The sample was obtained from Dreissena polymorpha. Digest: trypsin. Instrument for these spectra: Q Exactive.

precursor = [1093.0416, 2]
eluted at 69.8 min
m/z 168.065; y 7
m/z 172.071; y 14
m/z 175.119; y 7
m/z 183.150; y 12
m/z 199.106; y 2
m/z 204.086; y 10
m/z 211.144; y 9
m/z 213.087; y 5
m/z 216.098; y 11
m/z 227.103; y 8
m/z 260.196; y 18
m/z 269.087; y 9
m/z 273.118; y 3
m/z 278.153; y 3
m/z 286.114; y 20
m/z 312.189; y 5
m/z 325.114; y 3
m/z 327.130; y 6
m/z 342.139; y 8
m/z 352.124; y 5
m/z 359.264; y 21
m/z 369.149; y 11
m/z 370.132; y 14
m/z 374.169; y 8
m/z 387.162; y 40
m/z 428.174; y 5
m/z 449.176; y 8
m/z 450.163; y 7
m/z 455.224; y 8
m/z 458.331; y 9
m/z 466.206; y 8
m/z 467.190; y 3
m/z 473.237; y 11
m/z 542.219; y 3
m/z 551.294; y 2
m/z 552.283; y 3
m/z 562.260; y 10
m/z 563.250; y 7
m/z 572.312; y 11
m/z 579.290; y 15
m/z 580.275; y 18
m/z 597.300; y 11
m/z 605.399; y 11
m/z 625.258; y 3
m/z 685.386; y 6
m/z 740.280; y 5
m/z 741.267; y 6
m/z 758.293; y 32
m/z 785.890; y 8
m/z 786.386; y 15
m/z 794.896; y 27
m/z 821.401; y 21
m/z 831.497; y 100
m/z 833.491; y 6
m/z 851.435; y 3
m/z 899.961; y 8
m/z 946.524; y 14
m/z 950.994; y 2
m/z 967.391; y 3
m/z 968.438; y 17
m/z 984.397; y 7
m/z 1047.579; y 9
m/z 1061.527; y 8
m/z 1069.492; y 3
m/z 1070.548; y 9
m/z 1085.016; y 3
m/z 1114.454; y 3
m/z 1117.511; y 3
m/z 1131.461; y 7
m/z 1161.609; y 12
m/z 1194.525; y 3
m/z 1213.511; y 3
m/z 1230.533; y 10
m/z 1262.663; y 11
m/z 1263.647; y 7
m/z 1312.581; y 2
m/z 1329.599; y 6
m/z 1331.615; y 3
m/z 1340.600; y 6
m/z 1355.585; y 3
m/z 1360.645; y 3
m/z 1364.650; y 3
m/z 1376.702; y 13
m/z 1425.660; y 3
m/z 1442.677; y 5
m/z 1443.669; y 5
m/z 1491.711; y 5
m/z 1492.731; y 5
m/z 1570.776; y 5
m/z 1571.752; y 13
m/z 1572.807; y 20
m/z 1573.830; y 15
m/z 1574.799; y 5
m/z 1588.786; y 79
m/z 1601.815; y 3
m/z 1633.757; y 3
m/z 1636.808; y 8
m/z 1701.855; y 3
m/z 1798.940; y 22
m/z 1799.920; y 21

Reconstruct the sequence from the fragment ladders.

The 2+ precursor at m/z 1093.0416 corresponds to a neutral mass of 2184.069 Da.

The y-ion series, read from the C-terminus, with a start of 19.018 (water plus a proton):
y2 260.196: +241.178 = a mass that would fit K + L/I
y3 359.264: +99.068 = V
y4 458.331: +99.067 = V
y5 605.399: +147.068 = F
y7 831.497: +226.098 = a mass that would fit E + P
y8 946.524: +115.027 = D
y9 1047.579: +101.055 = T
y10 1161.609: +114.030 = N
y11 1262.663: +101.054 = T
y12 1376.702: +114.039 = N
y14 1588.786: +212.084 = a mass that would fit D + P
y15 1701.855: +113.069 = L/I
Remainder from the last y ion to MH+: 483.22 = an unread stretch

b series, reading in from the N-terminus, initial value a proton (1.007):
b2 172.071: +171.064 = a mass that would fit G + N
b3 286.114: +114.043 = N
b4 387.162: +101.048 = T
b6 597.300: +210.138 = a mass that would fit L/I + P

Between the cleavages of b 387.162 and y 1701.855, by the precursor mass: 97.07 = P

Reading, N- to C-terminus: [171.064]NTPL[212.084]NTNTD[226.098]FVV[241.178] (unresolved stretches are given as masses). Any L could be I.

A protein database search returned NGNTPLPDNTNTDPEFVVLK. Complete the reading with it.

171.064 Da is NG, whose residues add up to 171.064.
212.084 Da is PD, whose residues add up to 212.080.
226.098 Da is PE, whose residues add up to 226.095.
241.178 Da is LK, whose residues add up to 241.179.
Peptide mass: 2184.070 Da (calculated).

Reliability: 99%
Ions assigned: 260.196 y2 | 359.264 y3 | 458.331 y4 | 605.399 y5 | 831.497 y7 | 946.524 y8 | 1047.579 y9 | 1161.609 y10 | 1262.663 y11 | 1376.702 y12 | 1588.786 y14 | 794.896 y14++ | 1701.855 y15 | 851.435 y15++ | 1798.940 y16 | 899.961 y16++ | 172.071 b2 | 286.114 b3 | 387.162 b4 | 597.300 b6 | 572.312 y10-H2O++ | 1570.776 y14-H2O | 1571.752 y14-NH3 | 785.890 y14-H2O++ | 786.386 y14-NH3++ | 269.087 b3-NH3 | 369.149 b4-H2O | 370.132 b4-NH3 | 466.206 b5-H2O | 467.190 b5-NH3 | 579.290 b6-H2O | 580.275 b6-NH3 | 183.150 PL-CO internal | 199.106 TP internal | 211.144 PL internal | 213.087 PD internal | 216.098 NT internal | 227.103 PE internal | 273.118 GNT internal | 312.189 TPL internal | 327.130 PDN internal | 374.169 PEF internal | 428.174 PDNT internal | 473.237 PEFV internal | 542.219 PDNTN internal